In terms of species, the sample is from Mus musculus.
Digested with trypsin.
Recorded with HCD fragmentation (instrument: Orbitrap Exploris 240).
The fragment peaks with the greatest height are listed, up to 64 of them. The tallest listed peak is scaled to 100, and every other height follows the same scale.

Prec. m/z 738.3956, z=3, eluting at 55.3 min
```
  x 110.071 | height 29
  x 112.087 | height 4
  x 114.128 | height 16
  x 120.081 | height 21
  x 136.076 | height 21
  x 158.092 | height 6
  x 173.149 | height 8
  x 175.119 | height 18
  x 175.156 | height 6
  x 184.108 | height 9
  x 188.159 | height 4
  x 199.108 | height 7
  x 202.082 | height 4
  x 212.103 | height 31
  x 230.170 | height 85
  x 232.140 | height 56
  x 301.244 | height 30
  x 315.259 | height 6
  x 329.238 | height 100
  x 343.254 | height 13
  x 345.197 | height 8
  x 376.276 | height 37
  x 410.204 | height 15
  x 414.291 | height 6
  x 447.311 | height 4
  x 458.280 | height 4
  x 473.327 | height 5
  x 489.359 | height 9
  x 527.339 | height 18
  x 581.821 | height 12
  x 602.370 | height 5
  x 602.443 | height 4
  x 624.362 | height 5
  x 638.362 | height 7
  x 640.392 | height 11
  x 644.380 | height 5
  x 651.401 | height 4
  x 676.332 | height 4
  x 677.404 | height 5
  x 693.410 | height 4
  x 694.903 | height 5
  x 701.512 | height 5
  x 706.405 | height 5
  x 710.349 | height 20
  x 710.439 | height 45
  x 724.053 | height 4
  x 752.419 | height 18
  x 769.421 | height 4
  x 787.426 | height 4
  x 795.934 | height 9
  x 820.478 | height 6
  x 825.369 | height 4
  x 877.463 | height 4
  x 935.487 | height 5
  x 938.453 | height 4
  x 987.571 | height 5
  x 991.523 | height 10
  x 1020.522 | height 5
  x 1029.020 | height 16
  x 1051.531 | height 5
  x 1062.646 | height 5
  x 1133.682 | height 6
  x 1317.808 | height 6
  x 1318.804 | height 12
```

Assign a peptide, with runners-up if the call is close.
[TMT6plex]-DTTEK[TMT6plex]ELLDSYIDGR
Confidence in the match: 0.99
Close rivals: none close

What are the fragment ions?
whole tag 230.170
y2 232.140
Imm-Y 136.076
y6 710.349
b9^2 752.419
y1 175.119
b6^2 581.821
b13^2 991.523
b10^2 795.934
b1 345.197
b7^2 638.362
y1-17 158.092
y9 1051.531
b8^2 694.903
b11^2 877.463
b4 676.332
Imm-R-17 112.087
b10-17^2 787.426
y11^2 769.421
y7 825.369
y8 938.453

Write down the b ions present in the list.
b1, b4, b6, b7, b8, b9, b10, b11 and b13.